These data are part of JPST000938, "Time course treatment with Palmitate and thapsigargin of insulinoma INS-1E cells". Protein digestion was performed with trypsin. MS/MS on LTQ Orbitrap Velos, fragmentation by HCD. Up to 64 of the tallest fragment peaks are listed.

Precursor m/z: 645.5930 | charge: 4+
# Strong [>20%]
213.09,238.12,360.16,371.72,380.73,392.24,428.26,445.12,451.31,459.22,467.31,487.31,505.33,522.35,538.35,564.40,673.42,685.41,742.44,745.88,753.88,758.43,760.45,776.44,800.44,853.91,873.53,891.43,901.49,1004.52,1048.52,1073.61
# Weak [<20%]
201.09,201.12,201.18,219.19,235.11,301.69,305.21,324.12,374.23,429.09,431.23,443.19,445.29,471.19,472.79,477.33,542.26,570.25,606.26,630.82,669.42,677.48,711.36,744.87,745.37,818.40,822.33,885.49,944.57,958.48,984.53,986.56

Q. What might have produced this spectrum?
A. {"(+304.21)-SLPASLAEPDFVM(+31.99)TDFAK(+304.21)": "90%"}

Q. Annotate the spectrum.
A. 451.31 -> y1, 522.35 -> y2, 669.42 -> y3, 885.49 -> y5, 1048.52 -> y6, 753.88 -> y10^2+, 818.40 -> y11^2+, 853.91 -> y12^2+, 392.24 -> b1, 505.33 -> b2, 673.42 -> b4, 760.45 -> b5, 873.53 -> b6, 944.57 -> b7, 1073.61 -> b8, 744.87 -> y10-18^2+, 487.31 -> b2-18, 742.44 -> b5-18, 477.33 -> a2, 360.16 -> int. PDF, 459.22 -> int. PDFV, 305.21 -> intact tag, 745.37 -> y10-18^2+ isotope

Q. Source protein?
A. Ubiquitin-like modifier-activating enzyme 1 (Uba1, Q5U300, Rattus norvegicus), residues 305 to 322.

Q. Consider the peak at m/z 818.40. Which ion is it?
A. Peak at m/z 818.40, assigned y11^2+: the last 11 residues (EPDFVMTDFAK), charge 2+.